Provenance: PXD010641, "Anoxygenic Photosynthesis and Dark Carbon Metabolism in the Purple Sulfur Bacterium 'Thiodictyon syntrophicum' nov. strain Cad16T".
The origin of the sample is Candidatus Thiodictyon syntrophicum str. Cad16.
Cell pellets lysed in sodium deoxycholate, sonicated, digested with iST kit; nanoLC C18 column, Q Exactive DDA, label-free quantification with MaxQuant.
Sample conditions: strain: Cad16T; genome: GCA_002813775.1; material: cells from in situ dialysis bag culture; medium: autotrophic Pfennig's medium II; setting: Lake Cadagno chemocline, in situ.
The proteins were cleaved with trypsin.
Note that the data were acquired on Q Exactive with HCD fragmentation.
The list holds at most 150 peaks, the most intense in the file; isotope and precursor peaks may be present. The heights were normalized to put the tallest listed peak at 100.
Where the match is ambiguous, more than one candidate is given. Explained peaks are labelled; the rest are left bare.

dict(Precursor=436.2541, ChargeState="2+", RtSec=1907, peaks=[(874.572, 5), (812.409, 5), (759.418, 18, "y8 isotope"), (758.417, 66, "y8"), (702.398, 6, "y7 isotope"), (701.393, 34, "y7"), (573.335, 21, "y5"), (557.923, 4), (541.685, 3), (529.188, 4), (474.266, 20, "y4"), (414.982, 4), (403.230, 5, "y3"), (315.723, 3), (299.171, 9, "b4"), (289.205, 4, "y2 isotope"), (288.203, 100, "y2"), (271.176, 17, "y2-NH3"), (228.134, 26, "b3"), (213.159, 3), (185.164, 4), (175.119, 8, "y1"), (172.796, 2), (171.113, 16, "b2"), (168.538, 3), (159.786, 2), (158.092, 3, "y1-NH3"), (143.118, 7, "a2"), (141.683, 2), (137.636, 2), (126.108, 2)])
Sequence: LGGAVADIR (99%)
PTMs: none
Chemical formula: C37H66N12O12
Calculated mass: 870.4923 Da
Error: +1.5 ppm
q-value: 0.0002
Neutral mass: 870.494 Da